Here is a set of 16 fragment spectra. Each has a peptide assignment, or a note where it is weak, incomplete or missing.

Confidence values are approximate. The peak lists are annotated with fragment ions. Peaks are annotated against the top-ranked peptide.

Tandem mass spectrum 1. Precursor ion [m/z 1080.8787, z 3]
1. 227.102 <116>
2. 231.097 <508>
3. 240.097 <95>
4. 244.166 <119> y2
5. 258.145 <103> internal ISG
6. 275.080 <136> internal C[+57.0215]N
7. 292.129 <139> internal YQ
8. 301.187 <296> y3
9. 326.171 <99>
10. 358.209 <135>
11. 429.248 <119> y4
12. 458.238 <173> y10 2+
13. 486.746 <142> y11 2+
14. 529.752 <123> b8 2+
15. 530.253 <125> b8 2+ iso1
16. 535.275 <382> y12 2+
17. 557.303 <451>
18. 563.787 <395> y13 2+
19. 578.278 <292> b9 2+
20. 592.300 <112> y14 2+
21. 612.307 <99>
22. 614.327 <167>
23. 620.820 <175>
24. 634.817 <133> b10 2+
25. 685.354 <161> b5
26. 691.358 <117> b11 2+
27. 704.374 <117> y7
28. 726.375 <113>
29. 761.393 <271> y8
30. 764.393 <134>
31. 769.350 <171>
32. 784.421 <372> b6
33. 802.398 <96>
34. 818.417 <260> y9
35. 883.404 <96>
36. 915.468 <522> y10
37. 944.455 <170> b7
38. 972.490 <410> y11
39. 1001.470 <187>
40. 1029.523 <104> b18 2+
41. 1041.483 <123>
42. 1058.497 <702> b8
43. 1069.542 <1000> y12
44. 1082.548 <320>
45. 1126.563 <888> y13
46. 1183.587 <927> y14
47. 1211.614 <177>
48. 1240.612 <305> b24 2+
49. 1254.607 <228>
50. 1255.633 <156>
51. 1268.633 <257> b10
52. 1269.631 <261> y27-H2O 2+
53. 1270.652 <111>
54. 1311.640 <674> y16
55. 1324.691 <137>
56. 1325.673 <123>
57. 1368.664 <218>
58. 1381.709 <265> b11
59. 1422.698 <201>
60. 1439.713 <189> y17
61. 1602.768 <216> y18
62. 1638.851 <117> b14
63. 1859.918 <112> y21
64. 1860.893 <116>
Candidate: [+57.0215]-KELEQVC[+57.0215]NPIISGLYQGAGGPGPGGFGAQGPK - 0.30; KELE[+57.0215]QVC[+57.0215]NPIISGLYQGAGGPGPGGFGAQGPK - 0.20; K[+57.0215]ELEQVC[+57.0215]NPIISGLYQGAGGPGPGGFGAQGPK - 0.10
The fragments leave the site open.

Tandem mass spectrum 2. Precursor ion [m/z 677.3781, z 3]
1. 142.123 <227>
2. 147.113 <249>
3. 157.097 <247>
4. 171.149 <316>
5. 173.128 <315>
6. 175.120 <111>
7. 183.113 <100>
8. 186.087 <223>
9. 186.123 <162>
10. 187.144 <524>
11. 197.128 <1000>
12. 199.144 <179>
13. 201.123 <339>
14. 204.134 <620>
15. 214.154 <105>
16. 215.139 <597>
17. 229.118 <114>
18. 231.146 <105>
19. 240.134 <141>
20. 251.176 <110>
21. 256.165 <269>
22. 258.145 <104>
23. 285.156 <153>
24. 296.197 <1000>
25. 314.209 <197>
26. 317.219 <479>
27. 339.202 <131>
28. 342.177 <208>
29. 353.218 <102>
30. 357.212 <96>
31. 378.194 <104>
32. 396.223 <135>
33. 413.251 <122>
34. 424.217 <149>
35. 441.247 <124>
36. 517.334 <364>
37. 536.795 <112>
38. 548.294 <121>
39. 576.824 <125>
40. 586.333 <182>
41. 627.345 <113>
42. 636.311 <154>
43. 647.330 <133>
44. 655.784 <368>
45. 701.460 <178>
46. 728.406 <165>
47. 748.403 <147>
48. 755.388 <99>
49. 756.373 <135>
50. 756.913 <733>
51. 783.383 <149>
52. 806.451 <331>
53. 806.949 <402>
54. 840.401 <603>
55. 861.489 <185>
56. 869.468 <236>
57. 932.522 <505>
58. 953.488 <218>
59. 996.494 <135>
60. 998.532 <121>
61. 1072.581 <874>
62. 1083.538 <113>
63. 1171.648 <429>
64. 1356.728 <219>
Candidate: no peptide assigned

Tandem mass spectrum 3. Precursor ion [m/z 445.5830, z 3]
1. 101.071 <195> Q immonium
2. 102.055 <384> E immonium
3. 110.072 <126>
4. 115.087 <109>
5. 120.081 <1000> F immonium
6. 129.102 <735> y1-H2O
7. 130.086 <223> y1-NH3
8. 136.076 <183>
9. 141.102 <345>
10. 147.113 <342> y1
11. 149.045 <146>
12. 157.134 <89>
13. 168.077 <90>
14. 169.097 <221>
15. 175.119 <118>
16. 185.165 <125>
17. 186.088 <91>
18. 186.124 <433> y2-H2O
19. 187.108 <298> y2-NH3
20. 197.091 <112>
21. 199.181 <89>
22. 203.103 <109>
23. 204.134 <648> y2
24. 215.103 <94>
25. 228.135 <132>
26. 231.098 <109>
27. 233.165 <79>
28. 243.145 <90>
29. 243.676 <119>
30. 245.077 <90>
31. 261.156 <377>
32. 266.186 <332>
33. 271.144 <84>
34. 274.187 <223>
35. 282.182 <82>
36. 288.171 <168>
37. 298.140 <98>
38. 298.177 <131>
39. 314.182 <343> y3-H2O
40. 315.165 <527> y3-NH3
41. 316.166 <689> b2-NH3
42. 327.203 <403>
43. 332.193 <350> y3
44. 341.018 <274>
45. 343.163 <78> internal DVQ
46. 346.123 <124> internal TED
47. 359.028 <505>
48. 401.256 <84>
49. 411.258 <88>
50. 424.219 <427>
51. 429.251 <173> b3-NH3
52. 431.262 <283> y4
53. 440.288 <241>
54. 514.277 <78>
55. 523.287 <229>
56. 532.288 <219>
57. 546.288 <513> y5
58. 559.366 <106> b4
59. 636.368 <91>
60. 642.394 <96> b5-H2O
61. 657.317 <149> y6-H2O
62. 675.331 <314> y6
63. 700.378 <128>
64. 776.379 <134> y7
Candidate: [+57.0215]-FKLITEDVQGK - 0.55; FK[+57.0215]LITEDVQGK - 0.15
The fragments leave the site open.

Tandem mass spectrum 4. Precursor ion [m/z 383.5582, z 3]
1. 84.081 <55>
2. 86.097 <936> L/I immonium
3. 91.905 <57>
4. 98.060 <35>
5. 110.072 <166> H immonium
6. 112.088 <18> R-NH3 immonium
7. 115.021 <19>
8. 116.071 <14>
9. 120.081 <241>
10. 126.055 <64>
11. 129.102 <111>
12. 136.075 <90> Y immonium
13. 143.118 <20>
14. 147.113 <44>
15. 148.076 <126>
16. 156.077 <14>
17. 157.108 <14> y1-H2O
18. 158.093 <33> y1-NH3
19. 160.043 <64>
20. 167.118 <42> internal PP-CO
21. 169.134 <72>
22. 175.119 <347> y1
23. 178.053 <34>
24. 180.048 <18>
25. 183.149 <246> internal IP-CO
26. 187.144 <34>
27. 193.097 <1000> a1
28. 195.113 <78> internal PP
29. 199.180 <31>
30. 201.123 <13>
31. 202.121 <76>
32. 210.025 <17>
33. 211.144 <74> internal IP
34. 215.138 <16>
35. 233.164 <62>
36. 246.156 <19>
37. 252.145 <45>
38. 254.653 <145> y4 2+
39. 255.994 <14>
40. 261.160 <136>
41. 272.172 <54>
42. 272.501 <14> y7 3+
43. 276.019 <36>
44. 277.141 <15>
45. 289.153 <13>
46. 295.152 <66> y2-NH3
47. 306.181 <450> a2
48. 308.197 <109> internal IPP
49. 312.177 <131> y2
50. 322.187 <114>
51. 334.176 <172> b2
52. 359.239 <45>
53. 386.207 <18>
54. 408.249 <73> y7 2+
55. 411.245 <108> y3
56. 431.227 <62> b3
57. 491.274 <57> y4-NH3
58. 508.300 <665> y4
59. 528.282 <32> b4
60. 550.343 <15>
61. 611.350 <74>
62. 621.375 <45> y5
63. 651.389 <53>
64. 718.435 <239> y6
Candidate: [+57.0215]-YIPPIPVHR - 0.70

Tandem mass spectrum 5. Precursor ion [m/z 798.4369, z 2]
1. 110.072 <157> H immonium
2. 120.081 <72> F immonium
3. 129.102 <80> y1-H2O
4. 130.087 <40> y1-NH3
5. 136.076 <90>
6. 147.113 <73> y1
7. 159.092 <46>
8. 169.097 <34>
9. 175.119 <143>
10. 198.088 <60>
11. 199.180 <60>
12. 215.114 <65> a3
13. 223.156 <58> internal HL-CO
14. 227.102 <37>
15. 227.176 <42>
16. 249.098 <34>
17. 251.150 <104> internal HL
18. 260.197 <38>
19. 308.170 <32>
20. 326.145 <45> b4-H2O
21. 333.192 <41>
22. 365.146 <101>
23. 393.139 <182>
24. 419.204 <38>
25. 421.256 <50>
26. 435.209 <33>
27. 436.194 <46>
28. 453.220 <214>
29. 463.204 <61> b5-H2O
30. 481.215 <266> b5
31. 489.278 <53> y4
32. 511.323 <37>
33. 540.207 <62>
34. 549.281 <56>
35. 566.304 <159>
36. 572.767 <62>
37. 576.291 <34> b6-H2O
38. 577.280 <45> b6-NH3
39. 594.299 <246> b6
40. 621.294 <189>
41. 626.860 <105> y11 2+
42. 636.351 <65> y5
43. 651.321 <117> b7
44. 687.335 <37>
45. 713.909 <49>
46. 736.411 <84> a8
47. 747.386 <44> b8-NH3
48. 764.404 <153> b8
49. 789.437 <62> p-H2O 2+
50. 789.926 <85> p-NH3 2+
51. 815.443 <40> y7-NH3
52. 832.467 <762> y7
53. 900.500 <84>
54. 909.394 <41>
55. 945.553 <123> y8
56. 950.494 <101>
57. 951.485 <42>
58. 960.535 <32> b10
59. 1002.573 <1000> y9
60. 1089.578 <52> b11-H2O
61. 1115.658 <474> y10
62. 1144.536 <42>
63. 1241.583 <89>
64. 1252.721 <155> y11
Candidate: GGQTHLGLPVFNT[+27.9949]VK - 0.85
Taxon: Homo sapiens

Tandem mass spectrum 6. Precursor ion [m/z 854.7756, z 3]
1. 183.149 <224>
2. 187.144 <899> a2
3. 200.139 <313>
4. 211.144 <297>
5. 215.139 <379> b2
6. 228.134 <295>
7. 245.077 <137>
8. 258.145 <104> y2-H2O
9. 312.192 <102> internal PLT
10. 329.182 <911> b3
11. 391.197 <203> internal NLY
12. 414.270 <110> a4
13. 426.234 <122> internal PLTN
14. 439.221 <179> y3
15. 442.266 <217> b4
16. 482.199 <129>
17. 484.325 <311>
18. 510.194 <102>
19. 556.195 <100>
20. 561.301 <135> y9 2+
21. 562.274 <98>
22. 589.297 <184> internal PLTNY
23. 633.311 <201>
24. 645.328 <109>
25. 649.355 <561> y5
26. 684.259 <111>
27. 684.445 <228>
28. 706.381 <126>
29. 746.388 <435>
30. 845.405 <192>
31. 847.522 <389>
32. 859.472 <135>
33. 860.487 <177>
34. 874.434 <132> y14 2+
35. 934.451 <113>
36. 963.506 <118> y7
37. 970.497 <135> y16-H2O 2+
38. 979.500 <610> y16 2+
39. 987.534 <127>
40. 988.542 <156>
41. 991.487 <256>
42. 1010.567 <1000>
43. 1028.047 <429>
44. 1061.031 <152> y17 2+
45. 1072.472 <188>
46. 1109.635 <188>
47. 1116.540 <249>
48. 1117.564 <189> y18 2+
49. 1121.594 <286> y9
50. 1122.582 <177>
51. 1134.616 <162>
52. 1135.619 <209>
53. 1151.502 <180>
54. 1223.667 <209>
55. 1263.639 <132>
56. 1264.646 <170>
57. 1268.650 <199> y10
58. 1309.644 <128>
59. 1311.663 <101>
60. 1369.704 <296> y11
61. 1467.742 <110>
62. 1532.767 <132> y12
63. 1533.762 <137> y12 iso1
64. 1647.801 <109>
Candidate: TINLYPLTNYTFGTK[+57.0215]EPLYEK - 0.55; TINLYPLTNYTFGTKE[+57.0215]PLYEK - 0.20
The fragments leave the site open.

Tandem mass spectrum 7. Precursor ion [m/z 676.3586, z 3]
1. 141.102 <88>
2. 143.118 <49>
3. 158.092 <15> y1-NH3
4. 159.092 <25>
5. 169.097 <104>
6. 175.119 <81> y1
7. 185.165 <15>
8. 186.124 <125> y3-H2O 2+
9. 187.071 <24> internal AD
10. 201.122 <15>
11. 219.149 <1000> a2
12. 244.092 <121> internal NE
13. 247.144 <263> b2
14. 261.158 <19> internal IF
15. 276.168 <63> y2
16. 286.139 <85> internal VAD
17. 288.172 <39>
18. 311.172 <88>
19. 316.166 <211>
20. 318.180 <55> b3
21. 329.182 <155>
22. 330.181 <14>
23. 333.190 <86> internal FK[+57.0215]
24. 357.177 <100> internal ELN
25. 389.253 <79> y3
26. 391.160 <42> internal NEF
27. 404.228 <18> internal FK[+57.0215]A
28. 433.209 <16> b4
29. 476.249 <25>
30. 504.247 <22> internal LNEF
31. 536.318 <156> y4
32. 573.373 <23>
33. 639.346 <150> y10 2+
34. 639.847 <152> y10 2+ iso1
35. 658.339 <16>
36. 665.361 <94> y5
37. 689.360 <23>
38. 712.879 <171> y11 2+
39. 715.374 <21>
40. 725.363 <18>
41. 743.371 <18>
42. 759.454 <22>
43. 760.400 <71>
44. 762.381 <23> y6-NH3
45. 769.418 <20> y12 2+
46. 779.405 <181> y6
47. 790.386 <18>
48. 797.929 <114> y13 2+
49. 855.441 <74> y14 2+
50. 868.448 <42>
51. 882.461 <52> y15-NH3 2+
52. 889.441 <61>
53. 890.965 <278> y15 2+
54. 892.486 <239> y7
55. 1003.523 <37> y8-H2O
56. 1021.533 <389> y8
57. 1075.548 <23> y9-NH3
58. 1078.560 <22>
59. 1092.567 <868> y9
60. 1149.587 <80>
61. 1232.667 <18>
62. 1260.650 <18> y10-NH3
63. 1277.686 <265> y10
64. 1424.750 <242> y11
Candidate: FVADGIFK[+57.0215]AELNEFLTR - 0.70

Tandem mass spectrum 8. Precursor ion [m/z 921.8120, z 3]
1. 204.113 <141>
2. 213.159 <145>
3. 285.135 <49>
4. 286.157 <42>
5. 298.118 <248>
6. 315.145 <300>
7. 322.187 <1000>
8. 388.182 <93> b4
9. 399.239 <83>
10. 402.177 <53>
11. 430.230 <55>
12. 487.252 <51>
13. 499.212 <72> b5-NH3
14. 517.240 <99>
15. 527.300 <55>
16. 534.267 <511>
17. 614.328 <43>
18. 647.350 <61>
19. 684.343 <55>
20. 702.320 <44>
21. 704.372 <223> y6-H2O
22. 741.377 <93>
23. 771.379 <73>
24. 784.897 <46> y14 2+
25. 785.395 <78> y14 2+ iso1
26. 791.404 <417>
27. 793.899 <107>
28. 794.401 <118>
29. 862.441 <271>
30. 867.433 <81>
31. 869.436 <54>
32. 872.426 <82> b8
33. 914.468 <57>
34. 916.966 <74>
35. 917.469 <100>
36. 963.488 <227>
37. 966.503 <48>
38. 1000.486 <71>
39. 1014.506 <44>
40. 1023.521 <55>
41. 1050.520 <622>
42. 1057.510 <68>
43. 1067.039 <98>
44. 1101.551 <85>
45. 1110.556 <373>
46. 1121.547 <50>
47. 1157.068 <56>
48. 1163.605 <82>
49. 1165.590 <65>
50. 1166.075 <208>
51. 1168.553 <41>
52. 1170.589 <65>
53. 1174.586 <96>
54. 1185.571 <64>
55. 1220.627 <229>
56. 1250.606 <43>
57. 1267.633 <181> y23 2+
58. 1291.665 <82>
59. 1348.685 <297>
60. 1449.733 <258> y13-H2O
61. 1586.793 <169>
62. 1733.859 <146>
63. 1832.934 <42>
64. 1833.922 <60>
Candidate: QTASQVEQPIITQGSSVTK[+58.0055]ITFEGR - 0.35

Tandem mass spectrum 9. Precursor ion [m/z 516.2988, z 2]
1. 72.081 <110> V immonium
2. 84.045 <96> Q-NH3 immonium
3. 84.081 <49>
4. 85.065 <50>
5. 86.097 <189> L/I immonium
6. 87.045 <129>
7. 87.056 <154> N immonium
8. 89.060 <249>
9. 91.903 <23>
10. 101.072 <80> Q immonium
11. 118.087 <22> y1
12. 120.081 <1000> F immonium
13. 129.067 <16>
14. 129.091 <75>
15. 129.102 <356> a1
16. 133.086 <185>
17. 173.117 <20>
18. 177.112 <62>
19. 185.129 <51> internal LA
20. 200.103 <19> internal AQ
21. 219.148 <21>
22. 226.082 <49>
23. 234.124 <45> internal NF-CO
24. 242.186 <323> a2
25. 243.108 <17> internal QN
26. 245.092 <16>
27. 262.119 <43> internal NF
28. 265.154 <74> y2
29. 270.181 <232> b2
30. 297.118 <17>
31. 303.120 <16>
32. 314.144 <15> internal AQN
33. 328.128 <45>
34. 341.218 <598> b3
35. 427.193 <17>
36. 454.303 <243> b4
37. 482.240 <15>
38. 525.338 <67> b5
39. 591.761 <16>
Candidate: [+57.0215]-VLAIAQNFV - 0.75

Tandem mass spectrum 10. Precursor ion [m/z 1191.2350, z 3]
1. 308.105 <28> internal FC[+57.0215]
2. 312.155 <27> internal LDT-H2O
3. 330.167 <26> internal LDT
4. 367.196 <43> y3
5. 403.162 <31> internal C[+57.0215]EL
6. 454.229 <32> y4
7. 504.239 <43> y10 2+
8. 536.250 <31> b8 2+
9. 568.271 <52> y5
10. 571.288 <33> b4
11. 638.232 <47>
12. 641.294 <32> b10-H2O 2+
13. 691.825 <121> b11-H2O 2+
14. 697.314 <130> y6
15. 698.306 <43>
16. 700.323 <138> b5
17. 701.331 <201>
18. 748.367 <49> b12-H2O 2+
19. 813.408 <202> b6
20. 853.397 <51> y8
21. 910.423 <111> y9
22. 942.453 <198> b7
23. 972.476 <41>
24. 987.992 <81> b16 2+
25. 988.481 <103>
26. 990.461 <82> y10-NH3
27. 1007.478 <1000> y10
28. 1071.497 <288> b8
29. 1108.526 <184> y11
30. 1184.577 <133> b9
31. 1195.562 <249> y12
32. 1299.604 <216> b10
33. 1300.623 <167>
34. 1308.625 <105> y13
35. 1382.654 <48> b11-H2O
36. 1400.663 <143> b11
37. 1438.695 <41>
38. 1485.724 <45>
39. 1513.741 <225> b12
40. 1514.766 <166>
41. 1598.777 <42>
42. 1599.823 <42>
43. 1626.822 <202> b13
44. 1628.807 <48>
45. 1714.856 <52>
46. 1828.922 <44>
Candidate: [+57.0215]-VREEEIEELDTLLSNFC[+57.0215]ELSTPGGVENSYGK - 0.65

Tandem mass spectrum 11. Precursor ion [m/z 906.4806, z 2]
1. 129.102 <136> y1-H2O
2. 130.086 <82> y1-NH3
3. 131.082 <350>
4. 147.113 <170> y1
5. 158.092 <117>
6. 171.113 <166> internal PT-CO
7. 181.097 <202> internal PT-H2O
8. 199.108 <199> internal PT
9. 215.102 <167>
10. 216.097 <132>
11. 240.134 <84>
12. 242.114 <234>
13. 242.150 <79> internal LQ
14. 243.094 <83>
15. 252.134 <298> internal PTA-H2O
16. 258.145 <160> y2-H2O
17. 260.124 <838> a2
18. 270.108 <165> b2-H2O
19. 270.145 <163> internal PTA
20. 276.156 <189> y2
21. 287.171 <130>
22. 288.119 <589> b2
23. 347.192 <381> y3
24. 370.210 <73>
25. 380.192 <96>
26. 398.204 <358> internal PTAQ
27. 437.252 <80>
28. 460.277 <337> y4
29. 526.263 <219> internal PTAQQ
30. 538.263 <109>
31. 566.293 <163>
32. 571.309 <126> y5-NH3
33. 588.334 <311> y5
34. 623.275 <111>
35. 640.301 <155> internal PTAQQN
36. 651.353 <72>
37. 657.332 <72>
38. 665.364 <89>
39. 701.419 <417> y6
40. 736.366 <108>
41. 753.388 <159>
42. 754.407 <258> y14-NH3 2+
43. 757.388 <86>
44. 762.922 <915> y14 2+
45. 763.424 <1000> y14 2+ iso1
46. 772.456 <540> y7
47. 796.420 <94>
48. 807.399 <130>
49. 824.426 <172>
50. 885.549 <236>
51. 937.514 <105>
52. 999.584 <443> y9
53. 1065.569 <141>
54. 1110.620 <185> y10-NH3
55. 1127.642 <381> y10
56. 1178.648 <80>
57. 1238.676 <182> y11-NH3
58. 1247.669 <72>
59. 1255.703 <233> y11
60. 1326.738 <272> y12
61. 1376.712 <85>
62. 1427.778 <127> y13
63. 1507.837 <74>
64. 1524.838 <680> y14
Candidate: TE[+57.0215]PTAQQNLALQLAEK - 0.40; [+57.0215]-TEPTAQQNLALQLAEK - 0.30
The fragments leave the site open.

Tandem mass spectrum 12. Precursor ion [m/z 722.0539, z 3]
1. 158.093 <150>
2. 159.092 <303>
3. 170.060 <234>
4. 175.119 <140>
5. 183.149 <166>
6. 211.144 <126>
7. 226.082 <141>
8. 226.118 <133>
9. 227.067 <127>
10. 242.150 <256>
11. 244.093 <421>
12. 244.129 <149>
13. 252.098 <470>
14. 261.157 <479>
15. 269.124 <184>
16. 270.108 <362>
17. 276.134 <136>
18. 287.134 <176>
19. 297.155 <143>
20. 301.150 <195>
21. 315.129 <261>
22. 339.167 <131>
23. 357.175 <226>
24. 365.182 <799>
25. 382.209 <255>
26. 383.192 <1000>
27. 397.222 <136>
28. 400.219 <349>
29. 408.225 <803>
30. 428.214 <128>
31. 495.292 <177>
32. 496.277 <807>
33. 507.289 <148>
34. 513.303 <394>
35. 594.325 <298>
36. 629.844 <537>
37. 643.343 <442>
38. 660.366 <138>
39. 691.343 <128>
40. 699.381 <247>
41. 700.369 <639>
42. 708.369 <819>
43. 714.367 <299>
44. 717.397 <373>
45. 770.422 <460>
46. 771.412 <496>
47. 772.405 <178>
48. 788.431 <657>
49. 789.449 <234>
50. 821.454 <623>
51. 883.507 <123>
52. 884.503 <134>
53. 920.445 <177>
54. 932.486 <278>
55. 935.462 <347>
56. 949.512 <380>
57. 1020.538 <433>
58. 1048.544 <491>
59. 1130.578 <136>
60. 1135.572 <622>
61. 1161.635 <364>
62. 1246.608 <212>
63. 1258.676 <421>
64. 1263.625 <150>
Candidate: unidentified

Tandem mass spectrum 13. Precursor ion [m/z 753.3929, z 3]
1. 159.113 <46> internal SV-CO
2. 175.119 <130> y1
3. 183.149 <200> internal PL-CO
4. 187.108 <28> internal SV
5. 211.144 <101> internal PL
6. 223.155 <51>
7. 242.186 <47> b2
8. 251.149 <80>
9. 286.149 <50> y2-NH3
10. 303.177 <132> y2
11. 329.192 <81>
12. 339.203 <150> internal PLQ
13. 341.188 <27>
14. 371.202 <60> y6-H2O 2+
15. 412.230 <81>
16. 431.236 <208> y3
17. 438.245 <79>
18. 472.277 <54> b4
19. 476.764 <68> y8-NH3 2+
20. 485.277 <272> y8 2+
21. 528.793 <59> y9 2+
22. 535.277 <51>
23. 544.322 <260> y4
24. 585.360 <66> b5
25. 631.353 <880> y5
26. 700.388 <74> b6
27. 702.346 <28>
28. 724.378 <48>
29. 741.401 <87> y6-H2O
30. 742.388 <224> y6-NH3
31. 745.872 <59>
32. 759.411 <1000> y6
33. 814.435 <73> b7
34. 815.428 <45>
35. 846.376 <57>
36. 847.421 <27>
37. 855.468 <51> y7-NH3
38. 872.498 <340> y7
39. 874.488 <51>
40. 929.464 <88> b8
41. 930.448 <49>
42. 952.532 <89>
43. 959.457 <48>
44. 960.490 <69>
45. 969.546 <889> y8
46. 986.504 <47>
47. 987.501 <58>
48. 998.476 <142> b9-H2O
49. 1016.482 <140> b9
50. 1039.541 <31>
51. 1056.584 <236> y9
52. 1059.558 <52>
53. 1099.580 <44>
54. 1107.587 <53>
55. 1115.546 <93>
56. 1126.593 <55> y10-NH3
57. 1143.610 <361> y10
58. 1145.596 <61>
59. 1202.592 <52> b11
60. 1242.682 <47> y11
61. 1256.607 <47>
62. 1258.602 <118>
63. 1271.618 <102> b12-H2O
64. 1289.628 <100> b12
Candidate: LKETIDNN[+0.9840]SVSSPLQSLQQR - 0.65; LKETIDN[+0.9840]NSVSSPLQSLQQR - 0.35
The fragments leave the site open.
Taxon: Homo sapiens

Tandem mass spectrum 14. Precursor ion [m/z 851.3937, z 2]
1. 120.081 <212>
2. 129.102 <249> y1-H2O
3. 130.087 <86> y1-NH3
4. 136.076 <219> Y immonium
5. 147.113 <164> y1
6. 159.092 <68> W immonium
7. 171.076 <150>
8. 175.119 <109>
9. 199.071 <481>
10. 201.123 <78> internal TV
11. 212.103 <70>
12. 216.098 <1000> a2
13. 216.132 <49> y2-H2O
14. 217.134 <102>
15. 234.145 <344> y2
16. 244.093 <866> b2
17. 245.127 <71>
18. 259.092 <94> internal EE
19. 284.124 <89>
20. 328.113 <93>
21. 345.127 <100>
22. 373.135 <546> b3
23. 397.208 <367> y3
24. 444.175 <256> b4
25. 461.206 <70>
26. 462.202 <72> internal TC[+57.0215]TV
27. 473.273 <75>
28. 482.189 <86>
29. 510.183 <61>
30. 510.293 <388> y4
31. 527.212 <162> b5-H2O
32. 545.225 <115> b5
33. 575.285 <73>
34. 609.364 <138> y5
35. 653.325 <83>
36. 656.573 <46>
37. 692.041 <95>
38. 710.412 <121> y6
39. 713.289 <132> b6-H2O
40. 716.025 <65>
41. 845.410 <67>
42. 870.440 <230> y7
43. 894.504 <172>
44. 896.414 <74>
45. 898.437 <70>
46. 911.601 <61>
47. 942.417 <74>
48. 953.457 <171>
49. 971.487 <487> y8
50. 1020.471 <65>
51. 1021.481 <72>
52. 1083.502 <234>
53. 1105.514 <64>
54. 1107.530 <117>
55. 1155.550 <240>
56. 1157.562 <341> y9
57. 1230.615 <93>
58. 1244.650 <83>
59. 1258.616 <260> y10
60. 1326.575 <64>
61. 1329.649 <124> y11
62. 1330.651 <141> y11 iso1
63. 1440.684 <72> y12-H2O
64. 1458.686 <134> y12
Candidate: [+57.0215]-GEEATWTC[+57.0215]TVLYSK - 0.65; GE[+57.0215]EATWTC[+57.0215]TVLYSK - 0.10
The fragments leave the site open.

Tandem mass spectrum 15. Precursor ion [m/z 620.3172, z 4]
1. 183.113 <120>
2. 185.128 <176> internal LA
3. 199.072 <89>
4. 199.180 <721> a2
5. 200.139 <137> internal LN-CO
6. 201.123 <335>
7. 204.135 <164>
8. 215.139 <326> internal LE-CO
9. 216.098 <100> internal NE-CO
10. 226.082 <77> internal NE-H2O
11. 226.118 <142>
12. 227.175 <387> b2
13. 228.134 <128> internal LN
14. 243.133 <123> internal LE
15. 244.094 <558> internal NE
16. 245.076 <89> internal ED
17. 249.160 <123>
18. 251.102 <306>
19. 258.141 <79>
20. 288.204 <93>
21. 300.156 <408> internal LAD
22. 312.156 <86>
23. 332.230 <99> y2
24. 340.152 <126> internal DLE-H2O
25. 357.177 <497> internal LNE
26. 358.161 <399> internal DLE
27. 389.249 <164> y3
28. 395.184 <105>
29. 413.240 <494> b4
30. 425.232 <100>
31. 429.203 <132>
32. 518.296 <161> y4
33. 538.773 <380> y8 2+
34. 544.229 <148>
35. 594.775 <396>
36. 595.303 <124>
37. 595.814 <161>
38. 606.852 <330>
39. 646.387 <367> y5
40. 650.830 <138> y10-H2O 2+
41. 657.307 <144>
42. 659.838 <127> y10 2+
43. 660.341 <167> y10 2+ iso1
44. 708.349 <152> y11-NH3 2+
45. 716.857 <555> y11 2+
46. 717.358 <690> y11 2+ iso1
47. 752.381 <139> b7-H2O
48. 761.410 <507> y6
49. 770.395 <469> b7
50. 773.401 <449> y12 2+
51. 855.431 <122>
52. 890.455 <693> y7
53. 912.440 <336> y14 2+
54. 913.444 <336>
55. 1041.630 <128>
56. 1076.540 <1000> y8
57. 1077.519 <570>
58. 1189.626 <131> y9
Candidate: ILADLEDYLNELWEDKEGK[+57.0215]K - 0.45; ILADLEDYLNELWEDKEGKK[+57.0215] - 0.25
The fragments leave the site open.

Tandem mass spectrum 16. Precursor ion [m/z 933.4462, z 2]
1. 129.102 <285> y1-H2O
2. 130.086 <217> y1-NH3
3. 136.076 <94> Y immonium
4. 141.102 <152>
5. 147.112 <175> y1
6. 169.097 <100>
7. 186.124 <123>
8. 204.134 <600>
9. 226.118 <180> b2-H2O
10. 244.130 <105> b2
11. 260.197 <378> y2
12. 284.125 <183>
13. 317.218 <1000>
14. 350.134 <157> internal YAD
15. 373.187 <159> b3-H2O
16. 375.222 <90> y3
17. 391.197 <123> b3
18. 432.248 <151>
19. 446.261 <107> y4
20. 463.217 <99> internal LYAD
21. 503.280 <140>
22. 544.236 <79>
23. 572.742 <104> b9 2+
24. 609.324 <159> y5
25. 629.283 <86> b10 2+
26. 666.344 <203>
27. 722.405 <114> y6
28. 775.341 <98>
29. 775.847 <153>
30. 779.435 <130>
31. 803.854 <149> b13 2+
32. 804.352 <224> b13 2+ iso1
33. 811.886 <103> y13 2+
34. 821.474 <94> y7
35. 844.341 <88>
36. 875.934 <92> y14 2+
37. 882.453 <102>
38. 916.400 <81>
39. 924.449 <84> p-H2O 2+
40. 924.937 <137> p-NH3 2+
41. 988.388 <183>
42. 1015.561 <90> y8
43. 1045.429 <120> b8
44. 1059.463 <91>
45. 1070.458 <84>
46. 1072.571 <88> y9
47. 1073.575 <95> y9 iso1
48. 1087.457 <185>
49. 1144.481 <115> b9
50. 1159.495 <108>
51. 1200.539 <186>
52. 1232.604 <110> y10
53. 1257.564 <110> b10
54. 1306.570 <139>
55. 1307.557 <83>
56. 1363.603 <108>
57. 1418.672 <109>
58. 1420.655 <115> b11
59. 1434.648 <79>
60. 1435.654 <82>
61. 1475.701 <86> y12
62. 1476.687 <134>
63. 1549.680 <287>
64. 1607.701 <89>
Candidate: DKFNEC[+57.0215]GH[+57.0215]VLYADIK - 0.65

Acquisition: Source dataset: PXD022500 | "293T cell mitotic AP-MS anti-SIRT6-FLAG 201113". This sample is of Homo sapiens origin. Sample details: strain: HEK293T; material: cells; treatment: paclitaxel (mitotic arrest); time: mitosis; medium: DMEM with 10% fetal bovine serum; extract: anti-FLAG immunoprecipitation, in-gel digest. Digested with trypsin. For these measurements the instrument was Q Exactive HF and fragmentation was done by HCD.